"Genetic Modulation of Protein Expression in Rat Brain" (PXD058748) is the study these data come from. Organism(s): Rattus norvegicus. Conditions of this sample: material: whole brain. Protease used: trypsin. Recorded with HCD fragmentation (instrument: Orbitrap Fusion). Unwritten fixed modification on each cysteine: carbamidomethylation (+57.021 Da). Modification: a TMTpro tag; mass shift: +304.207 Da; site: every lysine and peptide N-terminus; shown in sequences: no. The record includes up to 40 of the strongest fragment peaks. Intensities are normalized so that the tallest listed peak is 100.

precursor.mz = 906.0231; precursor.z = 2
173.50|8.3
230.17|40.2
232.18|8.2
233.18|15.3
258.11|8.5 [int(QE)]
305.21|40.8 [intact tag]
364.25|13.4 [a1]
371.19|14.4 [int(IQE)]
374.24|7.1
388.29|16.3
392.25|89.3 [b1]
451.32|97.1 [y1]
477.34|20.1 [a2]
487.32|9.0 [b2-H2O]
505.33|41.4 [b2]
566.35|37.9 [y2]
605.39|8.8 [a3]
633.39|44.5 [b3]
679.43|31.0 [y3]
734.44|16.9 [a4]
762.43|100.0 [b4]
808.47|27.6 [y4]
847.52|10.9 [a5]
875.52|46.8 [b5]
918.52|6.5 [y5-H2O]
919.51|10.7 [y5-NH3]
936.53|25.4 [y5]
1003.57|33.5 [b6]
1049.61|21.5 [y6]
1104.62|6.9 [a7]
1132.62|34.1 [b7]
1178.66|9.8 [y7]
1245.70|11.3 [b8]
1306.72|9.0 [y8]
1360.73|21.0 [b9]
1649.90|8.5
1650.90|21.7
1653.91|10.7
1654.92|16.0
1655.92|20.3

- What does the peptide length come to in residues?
  It contains 10 residues.

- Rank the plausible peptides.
  SIQEIQELDK
Assignment confidence: 99%

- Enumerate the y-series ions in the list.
  y1, y2, y3, y4, y5, y6, y7 and y8.